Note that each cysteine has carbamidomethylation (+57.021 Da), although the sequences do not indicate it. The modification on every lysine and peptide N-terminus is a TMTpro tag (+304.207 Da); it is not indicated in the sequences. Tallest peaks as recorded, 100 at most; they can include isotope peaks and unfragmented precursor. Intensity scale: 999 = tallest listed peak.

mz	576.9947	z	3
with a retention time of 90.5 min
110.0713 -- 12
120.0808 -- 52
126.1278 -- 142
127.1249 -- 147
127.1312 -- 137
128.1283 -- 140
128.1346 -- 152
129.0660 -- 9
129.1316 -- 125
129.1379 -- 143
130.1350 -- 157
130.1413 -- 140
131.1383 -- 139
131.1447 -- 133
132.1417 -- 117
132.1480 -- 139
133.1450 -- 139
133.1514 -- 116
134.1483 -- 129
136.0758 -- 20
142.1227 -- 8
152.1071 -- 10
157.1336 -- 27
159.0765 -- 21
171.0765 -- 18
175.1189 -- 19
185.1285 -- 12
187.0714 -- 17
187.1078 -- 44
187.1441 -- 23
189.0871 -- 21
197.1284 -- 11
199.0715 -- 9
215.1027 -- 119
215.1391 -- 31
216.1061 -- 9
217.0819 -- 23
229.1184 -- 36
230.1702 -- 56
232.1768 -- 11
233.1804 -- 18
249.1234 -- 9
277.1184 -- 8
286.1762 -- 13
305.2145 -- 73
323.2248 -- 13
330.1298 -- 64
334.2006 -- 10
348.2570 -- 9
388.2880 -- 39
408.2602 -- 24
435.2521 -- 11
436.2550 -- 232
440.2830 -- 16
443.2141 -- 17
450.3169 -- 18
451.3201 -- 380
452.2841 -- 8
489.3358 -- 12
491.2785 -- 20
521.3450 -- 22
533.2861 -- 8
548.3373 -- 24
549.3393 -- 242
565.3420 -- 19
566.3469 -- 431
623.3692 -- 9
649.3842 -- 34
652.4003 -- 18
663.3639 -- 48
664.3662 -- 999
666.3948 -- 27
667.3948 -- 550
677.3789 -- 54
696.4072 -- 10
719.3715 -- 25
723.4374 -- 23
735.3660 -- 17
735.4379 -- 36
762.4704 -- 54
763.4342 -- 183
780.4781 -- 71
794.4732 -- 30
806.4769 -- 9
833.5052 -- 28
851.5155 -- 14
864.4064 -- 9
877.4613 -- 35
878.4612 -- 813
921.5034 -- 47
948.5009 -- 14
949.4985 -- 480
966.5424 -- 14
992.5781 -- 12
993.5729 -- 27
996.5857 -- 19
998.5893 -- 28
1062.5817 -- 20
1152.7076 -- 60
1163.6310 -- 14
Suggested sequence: MIDVDALTDK, probability 99%
Modified residues: only the fixed ones; Molecular formula: C63[13C]14H131N13[15N]4O24S; Theoretical neutral mass: 1727.9625 Da; Bonds covered: 9 of 9; Species: Rattus norvegicus; Stretches of unproven order: none
Marked peaks:
| m/z | ion |
|---|---|
| 126.13 | reporter |
| 127.12 | reporter |
| 127.13 | reporter |
| 128.13 | reporter |
| 128.13 | reporter |
| 129.13 | reporter |
| 129.14 | reporter |
| 130.14 | reporter |
| 130.14 | reporter |
| 131.14 | reporter |
| 131.14 | reporter |
| 132.14 | reporter |
| 132.15 | reporter |
| 133.15 | reporter |
| 133.15 | reporter |
| 134.15 | reporter |
| 157.13 | AL-CO internal |
| 159.08 | DA-CO internal |
| 185.13 | AL internal |
| 187.07 | DA internal |
| 187.11 | DV-CO internal |
| 187.14 | LT-CO internal |
| 189.09 | TD-CO internal |
| 197.13 | LT-H2O internal |
| 199.07 | TD-H2O internal |
| 215.10 | DV internal |
| 215.14 | LT internal |
| 216.11 | DV internal isotope |
| 217.08 | TD internal |
| 229.12 | ID internal |
| 286.18 | ALT internal |
| 305.21 | tag ion |
| 330.13 | DVD internal |
| 334.20 | y3 2+ |
| 408.26 | a1 |
| 436.26 | b1 |
| 443.21 | IDVD internal |
| 451.32 | y1 |
| 521.35 | a2 |
| 548.34 | y2-H2O |
| 549.34 | b2 |
| 566.35 | y2 |
| 649.38 | y3-H2O |
| 664.37 | b3 |
| 667.39 | y3 |
| 735.44 | a4 |
| 762.47 | y4-H2O |
| 763.43 | b4 |
| 780.48 | y4 |
| 833.51 | y5-H2O |
| 851.52 | y5 |
| 878.46 | b5 |
| 921.50 | a6 |
| 949.50 | b6 |
| 966.54 | y6 |
| 1062.58 | b7 |
| 1163.63 | b8 |

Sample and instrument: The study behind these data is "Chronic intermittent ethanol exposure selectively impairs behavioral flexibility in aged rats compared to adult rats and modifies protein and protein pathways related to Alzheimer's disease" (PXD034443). The biological material was derived from Rattus norvegicus. Experimental condition: material: hippocampus; time: young adult (8 weeks old at start); tmt mix: ethanol gavage and water gavage rats; fraction: 2. Protein cleavage by trypsin. The instrument used was Q Exactive HF.